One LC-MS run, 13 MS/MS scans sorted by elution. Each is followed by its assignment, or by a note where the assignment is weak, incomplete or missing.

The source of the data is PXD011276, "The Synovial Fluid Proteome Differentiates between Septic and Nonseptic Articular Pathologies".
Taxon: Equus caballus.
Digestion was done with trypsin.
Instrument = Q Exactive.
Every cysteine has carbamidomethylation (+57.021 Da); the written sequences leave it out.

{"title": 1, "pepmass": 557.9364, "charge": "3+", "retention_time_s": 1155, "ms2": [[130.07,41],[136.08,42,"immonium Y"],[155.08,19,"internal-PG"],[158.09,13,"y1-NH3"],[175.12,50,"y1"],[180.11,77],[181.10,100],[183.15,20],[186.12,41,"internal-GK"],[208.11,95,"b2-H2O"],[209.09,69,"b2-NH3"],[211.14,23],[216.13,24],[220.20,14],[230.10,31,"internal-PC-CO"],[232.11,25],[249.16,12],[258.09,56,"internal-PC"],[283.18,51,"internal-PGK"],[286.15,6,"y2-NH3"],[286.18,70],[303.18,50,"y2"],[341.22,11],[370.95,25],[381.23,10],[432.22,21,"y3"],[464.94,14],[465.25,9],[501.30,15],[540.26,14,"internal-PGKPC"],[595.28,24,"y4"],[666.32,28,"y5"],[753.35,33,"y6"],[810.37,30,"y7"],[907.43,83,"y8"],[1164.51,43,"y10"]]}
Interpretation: QPPGKPCPGSAYEQR, probability 99%
Protein match: Complement factor properdin (CFP, F6SP74) | Measured neutral mass: 1670.787 Da | Stretches of unproven order: Q1-K5, P6-C7

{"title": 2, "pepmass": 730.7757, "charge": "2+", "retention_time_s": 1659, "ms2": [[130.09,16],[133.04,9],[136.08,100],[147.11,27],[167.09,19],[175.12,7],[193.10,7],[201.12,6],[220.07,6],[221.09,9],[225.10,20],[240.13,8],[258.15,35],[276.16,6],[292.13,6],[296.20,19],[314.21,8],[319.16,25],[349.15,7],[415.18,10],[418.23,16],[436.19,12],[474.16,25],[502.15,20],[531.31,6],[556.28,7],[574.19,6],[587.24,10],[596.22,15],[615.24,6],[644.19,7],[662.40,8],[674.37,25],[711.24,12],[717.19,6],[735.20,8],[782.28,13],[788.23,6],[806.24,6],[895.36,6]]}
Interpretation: unassigned
Measured neutral mass: 1459.537 Da

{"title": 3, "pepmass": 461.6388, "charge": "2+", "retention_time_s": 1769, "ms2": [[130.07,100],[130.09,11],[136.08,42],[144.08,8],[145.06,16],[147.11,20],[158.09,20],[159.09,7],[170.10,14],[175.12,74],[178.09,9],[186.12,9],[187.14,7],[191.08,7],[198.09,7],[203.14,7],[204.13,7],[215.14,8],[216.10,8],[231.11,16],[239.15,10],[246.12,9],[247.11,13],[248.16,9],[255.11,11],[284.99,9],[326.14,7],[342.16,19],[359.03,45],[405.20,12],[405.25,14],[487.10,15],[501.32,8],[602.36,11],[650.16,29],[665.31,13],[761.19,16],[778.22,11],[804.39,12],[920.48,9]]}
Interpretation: no peptide assigned
Measured neutral mass: 921.263 Da

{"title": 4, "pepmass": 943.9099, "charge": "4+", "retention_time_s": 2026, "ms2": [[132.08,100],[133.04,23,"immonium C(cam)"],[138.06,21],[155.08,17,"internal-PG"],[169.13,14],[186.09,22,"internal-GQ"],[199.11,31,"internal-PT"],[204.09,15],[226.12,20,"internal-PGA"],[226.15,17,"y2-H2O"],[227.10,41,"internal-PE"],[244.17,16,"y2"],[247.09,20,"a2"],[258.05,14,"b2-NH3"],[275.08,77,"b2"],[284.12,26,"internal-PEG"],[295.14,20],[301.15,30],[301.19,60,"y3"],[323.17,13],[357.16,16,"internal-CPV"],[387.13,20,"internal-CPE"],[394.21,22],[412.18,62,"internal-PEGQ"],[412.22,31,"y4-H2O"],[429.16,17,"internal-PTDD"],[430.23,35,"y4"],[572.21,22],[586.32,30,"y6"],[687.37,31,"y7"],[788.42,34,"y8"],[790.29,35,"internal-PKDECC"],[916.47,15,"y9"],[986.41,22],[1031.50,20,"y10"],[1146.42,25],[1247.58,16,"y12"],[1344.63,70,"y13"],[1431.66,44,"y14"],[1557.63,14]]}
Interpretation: NCPGASVPKDECCPVCPEGQVSPTDDQTTGVEGPK, probability 90%
Protein match: Collagen type I alpha 1 chain (COL1A1, A0A9L0RB71) | Measured neutral mass: 3771.610 Da | Stretches of unproven order: N1-C2, P3-V21, T24-D25, G30-V31, P34-K35

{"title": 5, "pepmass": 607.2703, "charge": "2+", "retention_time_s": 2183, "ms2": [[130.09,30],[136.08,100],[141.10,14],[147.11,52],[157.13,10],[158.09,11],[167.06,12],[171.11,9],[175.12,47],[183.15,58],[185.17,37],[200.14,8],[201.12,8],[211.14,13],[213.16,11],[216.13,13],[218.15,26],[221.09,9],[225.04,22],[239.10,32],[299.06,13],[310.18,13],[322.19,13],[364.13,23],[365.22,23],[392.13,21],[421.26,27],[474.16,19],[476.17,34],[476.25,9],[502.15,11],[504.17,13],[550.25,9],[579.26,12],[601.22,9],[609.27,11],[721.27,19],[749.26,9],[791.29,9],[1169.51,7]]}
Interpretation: unidentified
Measured neutral mass: 1212.526 Da

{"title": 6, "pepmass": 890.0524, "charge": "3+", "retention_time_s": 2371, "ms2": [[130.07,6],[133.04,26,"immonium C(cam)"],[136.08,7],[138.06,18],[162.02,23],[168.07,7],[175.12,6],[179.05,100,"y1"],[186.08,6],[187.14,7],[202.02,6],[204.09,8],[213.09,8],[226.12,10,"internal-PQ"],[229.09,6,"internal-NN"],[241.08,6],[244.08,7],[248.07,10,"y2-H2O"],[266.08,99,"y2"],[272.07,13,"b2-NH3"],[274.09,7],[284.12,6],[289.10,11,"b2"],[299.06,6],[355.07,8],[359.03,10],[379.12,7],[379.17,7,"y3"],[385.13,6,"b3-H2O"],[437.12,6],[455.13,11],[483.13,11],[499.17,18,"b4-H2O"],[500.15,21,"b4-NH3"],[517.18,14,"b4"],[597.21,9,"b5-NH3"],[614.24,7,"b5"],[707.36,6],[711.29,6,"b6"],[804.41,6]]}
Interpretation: QCNNPPPQNGGRPCWGPAAETLSC, probability 90%
Protein match: Complement component C8 beta chain (C8B, A0A3Q2LBD1) | Measured neutral mass: 2667.135 Da | Stretches of unproven order: Q1-C2, P7-T21

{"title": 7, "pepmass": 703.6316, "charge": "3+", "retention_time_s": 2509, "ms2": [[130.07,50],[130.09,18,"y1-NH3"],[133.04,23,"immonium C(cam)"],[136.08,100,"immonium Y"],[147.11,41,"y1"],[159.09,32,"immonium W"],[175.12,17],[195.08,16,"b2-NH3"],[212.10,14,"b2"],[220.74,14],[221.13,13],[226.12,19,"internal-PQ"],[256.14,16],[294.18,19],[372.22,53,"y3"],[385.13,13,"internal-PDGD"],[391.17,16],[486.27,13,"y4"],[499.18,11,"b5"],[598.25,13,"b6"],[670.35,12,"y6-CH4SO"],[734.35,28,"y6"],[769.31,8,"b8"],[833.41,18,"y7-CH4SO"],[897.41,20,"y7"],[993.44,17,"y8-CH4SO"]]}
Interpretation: NPDGDVNGPWCYTM[Oxidation]NPQK, probability 99%
Protein match: Plasminogen (PLG, P80010) | Measured neutral mass: 2107.873 Da | Stretches of unproven order: N1-P2, D3-D5, N7-G8, P9-C11, T13-M14, P16-Q17

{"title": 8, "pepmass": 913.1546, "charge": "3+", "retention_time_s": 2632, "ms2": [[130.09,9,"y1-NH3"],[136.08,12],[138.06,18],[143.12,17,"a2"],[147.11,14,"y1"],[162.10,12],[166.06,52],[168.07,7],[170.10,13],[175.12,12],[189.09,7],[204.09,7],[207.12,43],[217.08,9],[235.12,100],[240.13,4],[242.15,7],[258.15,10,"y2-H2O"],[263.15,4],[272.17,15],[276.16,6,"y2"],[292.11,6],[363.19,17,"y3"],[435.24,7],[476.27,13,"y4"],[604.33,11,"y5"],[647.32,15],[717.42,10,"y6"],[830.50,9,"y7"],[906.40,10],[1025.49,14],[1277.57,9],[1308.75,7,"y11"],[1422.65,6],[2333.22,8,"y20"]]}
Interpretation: AVPHPESRPETIDHDLLLLQLSEK, probability 90%
Protein match: Complement factor D (A0A3Q2LBP6) | Measured neutral mass: 2736.442 Da | Stretches of unproven order: A1-H4, P5-D13, H14-L17

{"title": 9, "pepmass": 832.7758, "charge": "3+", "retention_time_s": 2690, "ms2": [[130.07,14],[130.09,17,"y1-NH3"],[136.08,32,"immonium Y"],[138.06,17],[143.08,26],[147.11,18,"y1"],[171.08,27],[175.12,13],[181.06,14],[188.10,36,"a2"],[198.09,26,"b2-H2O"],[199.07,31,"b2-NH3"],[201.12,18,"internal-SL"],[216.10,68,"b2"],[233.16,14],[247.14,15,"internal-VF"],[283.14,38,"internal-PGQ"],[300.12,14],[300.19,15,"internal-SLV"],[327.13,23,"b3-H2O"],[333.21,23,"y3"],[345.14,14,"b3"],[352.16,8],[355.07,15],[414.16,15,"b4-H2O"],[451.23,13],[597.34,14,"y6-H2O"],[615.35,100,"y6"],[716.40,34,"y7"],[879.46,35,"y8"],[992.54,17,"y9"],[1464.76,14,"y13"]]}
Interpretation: NTESLVFIQTDKQIYTPGQSVK, probability 90%
Protein match: Alpha-2-macroglobulin (A2M, F6QAD8) | Measured neutral mass: 2495.306 Da | Stretches of unproven order: N1-T2, S4-Q9, T10-Q13, P17-Q19, S20-V21

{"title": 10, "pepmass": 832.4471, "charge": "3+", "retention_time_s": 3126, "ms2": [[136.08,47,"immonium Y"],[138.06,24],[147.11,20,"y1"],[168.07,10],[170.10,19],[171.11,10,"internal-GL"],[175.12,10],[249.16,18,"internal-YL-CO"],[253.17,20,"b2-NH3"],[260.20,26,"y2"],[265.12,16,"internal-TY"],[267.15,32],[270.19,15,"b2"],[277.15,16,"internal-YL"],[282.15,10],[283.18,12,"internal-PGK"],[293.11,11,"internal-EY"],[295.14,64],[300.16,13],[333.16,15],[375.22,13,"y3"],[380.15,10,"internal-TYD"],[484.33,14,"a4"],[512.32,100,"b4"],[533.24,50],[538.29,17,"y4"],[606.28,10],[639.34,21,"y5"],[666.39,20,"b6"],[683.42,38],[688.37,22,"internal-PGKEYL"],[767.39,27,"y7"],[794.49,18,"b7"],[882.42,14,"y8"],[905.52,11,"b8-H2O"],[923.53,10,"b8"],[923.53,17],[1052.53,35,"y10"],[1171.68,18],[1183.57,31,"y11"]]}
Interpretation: LRLEPGKEYLIMGLDGATYDLK, probability 99%
Protein match: C4a anaphylatoxin (LOC100059239, A0A9L0R7H5) | Measured neutral mass: 2494.319 Da | Stretches of unproven order: L1-R2, L3-E4, P5-G6, Y9-I11, G13-L14, G16-A17

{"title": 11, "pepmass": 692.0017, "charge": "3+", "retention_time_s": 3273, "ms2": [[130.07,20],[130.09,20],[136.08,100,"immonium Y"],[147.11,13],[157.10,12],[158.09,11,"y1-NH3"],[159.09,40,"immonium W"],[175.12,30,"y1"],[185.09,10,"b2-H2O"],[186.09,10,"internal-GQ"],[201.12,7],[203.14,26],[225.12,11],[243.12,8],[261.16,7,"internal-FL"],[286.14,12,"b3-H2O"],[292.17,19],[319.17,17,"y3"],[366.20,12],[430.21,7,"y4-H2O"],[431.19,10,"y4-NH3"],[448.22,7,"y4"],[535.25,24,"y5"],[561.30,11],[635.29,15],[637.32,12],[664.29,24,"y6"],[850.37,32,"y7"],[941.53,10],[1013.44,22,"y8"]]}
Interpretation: TTTFLGQQALYWESEGSR, probability 90%
Protein match: ADAM metallopeptidase with thrombospondin type 1 motif 13 (ADAMTS13, A0A9L0SAN3) | Measured neutral mass: 2072.983 Da | Stretches of unproven order: T1-L10, G16-S17

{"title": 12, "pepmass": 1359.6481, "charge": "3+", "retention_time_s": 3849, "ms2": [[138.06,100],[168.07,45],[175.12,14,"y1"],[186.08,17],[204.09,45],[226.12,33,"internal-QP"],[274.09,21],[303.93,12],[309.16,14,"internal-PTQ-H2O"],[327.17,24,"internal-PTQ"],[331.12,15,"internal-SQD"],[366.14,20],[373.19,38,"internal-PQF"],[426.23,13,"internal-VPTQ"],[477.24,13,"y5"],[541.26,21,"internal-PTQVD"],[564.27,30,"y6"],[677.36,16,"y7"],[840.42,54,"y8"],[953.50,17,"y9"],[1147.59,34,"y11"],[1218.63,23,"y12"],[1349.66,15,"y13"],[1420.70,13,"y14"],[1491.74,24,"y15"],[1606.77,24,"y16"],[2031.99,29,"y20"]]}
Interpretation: DTSSGGTGQPQFISQDWPGVPTQVDAAMAGHIYISGSASR, probability 90%
Protein match: Vitronectin (VTN, F6V881) | Measured neutral mass: 4075.922 Da | Stretches of unproven order: D1-V20, P21-V24, G30-H31, G36-S39

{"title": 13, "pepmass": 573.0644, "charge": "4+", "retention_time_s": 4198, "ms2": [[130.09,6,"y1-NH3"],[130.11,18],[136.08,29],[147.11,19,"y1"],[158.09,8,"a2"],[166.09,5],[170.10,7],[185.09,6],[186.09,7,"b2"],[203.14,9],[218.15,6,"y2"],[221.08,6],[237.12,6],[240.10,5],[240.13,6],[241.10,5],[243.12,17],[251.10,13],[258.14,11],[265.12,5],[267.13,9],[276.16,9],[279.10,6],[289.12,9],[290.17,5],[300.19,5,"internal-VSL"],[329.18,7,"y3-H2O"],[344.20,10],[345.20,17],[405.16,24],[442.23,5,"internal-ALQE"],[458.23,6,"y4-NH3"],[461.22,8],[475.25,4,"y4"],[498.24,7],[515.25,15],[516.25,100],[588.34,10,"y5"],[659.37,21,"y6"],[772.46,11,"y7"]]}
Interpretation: NAEEKDVSLTAFVLIALQEAK, probability 90%
Protein match: Complement C3 (C3, A0A9L0RG95) | Measured neutral mass: 2288.228 Da | Stretches of unproven order: N1-A2, E3-L14, Q18-E19